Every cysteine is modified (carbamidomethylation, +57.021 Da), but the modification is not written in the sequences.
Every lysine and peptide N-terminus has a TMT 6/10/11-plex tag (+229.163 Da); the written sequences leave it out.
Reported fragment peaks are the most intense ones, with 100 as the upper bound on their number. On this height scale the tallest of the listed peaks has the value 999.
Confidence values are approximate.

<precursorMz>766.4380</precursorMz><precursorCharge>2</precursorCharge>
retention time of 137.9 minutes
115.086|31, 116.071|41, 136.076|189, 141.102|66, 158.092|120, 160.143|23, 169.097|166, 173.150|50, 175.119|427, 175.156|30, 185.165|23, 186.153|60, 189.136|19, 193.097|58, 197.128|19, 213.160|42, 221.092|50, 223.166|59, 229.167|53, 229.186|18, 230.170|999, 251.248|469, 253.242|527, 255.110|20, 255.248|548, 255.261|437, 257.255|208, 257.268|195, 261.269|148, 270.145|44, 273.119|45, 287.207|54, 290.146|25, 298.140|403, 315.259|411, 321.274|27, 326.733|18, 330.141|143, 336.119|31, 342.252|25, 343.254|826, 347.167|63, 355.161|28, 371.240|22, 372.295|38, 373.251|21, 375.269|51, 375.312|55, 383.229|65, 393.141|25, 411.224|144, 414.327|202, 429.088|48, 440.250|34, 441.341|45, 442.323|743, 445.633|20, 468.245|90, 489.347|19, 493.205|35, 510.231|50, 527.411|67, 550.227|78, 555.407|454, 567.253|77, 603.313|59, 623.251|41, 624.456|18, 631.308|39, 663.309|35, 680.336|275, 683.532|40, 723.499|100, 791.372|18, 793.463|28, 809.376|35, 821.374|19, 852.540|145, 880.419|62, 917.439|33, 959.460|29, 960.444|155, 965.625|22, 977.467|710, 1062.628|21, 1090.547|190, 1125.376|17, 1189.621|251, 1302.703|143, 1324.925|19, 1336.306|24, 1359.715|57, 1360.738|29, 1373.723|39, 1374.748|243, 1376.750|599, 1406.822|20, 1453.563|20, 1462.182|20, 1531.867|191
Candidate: LVIPAELGYGDR
Confidence: firm, 99%
Mods: only the fixed ones
Calculated monoisotopic mass: 1530.8609 Da
Error: +0.4 ppm
Cleavages seen: 11 of 11
Species: Cyprinodon variegatus
Neutral mass: 1530.861 Da
Assignments: Y immonium (136.08) | PA-CO internal (141.10) | y1-NH3 (158.09) | PA internal (169.10) | y1 (175.12) | VI-CO internal (185.17) | GY-CO internal (193.10) | VI internal (213.16) | GY internal (221.09) | whole tag (230.17) | y2-NH3 (273.12) | y2 (290.15) | PAE internal (298.14) | a1 (315.26) | y3-NH3 (330.14) | YGD internal (336.12) | b1 (343.25) | y3 (347.17) | GYGD internal (393.14) | IPAE internal (411.22) | a2 (414.33) | b2 (442.32) | PAELG internal (468.25) | y4-NH3 (493.21) | y4 (510.23) | a3 (527.41) | y5-NH3 (550.23) | b3 (555.41) | y5 (567.25) | PAELGY internal (631.31) | y6-NH3 (663.31) | y6 (680.34) | b5 (723.50) | y7-H2O (791.37) | y7 (809.38) | b6 (852.54) | y8 (880.42) | y9-H2O (959.46) | y9-NH3 (960.44) | b7 (965.63) | y9 (977.47) | y10 (1090.55) | y11 (1189.62) | precursor (1531.87)

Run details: Sample origin: Cyprinodon variegatus. Experimental condition: run type: fraction series; material: liver; sex: male; TMT mix: 5 ethinyl estradiol 100 ng/L pools and 5 solvent control (DMSO) pools; time: 7 days exposure. Proteolysis was carried out with trypsin. Source instrument: LTQ Orbitrap Elite.